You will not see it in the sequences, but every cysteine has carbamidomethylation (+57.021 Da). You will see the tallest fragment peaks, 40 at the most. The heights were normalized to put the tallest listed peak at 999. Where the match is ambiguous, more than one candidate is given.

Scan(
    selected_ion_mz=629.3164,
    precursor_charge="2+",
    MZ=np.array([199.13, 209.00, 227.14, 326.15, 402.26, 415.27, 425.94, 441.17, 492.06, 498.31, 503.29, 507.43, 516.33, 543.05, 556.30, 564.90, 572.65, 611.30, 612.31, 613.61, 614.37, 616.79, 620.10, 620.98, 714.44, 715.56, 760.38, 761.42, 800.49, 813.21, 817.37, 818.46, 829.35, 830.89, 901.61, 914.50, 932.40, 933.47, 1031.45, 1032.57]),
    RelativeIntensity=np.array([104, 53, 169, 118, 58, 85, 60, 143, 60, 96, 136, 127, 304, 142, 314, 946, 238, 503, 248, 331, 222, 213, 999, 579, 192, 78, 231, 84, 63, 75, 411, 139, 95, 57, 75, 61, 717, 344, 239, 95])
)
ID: [Acetyl]-ALVDGPCTQVR (confidence 80%); else another sequence or form (confidence 20%)
Fragment annotation: 402.26 -> y3, 503.29 -> y4, 760.38 -> y6, 817.37 -> y7, 932.40 -> y8, 1031.45 -> y9, 516.33 -> y9(2+), 572.65 -> y10(2+), 227.14 -> b2, 326.15 -> b3, 441.17 -> b4, 498.31 -> b5, 800.49 -> y7-NH3, 914.50 -> y8-H2O, 507.43 -> y9-H2O(2+), 209.00 -> b2-H2O, 199.13 -> a2, 620.10 -> precursor-H2O(2+), 761.42 -> y6+i, 818.46 -> y7+i, 933.47 -> y8+i, 1032.57 -> y9+i

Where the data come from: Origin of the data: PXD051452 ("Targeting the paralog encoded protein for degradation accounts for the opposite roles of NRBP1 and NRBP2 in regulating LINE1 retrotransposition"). The analysed material came from Homo sapiens. The sample: strain: MCF-7; material: cells; extract: immunoprecipitate, in-gel trypsin digest. Proteins were proteolysed with trypsin. Fragment masses are of low resolution, good to about 0.5 m/z.